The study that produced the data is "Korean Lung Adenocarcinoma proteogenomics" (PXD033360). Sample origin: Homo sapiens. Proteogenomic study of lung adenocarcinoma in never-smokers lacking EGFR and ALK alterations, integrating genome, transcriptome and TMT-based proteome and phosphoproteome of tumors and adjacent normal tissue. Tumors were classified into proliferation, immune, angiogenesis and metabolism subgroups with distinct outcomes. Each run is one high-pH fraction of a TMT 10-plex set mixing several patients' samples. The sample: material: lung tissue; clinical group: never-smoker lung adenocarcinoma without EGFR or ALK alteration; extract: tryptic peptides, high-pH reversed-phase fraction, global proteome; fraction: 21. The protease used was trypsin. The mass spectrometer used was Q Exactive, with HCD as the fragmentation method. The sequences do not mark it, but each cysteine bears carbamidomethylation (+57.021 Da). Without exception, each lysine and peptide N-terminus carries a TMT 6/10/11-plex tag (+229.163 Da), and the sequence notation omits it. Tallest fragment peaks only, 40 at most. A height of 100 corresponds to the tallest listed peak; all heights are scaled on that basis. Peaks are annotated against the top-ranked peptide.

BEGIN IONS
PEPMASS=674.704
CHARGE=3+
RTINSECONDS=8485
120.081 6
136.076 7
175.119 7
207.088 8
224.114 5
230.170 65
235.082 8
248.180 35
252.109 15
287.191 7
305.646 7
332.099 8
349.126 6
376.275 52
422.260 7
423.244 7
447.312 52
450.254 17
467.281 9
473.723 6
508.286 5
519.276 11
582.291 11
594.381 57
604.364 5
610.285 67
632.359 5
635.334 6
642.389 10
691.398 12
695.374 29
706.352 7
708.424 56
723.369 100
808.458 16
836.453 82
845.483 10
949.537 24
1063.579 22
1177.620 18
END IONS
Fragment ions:
- 723.369: b4
- 836.453: b5
- 610.285: b3
- 230.170: cleaved tag
- 594.381: y3
- 708.424: y4
- 376.275: y1
- 447.312: y2
- 695.374: a4
- 949.537: b6
- 1063.579: b7
- 1177.620: b8
- 450.254: b2
- 808.458: a5
- 252.109: int. NH
- 691.398: y4-NH3
- 582.291: a3
- 845.483: y5
- 287.191: b1
- 706.352: b10-NH3^2
- 422.260: a2
- 136.076: imm. Y
- 423.244: y5^2
- 120.081: imm. F
- 224.114: int. NH-CO
Candidates, best first:
- GYCLIINNHNFAK - firm
PTMs: only the fixed ones
Chemical formula: C86[13C]8H146N22[15N]2O23S
Calculated monoisotopic mass: 2021.0922 Da
Backbone bonds with an ion: 12 of 12
Protein: Caspase-8 (CASP8, Q14790)
Residues: 234-246
Precursor neutral mass: 2021.090 Da